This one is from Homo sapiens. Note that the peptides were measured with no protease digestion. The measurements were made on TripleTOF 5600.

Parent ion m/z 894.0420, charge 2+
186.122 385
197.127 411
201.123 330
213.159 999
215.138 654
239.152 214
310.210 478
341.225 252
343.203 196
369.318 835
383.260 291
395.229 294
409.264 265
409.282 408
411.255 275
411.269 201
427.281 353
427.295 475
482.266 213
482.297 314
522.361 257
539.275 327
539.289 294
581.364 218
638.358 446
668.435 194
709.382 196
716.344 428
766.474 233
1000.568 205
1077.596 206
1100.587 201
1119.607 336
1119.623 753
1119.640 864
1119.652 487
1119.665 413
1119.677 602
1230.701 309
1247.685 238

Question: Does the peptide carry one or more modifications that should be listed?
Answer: The answer is no.

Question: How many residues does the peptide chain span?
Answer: Number of residues: 17.

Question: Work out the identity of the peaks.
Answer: [(213.16, "b2"), (1119.64, "y11"), (427.30, "b4"), (638.36, "y6"), (409.28, "b4-H2O"), (482.30, "int(PTLVA)"), (1230.70, "y12-NH3"), (539.29, "y5"), (383.26, "int(LVAV)"), (411.26, "int(PTLV)"), (522.36, "b5-H2O"), (1247.69, "y12"), (581.36, "int(PTLVAV)"), (482.27, "y4"), (709.38, "y7"), (343.20, "int(TLQ)"), (668.44, "b6")]

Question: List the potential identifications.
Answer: VILTLQPTLVAVGKSFT
Confidence: 99%
Next best: -

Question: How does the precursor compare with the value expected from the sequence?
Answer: Calc. m/z 894.0375, error +5.0 ppm.

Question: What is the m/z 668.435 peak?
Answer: You are looking at b6 at m/z 668.435, which corresponds to the first 6 residues (VILTLQ), charge 1+.